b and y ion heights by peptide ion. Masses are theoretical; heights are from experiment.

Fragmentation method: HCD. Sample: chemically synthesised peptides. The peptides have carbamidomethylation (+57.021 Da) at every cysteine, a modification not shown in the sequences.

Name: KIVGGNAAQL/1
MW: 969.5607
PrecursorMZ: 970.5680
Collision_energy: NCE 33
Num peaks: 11
260.160 30 y2
331.198 11 y3
341.255 25 b3
398.276 8 b4
455.298 25 b5
569.341 39 b6
630.321 11 y7
640.378 66 b7
711.415 100 b8
729.389 28 y8
839.473 67 b9

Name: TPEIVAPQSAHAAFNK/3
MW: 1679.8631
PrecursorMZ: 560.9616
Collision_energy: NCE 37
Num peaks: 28
147.113 23 y1
199.108 72 b2
261.156 23 y2
328.150 55 b3
344.182 8 y6²⁺
379.701 1 y7²⁺
408.224 12 y3
423.217 7 y8²⁺
441.234 15 b4
479.261 18 y4
487.246 6 y9²⁺
535.773 100 y10²⁺
540.303 8 b5
550.298 24 y5
566.293 2 b11²⁺
571.291 29 y11²⁺
601.812 1 b12²⁺
611.340 11 b6
620.825 3 y12²⁺
677.367 2 y13²⁺
687.357 22 y6
708.393 1 b7
758.394 10 y7
845.426 35 y8
973.485 9 y9
1070.538 38 y10
1141.575 10 y11
1240.643 3 y12

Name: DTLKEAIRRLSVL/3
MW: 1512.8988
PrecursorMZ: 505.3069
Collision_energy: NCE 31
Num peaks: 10
132.102 5 y1
217.082 16 b2
464.309 14 y8²⁺
528.830 30 y9²⁺
542.317 1 b9²⁺
587.304 1 b5
592.877 92 y10²⁺
649.419 100 y11²⁺
691.909 3 b12²⁺
699.943 5 y12²⁺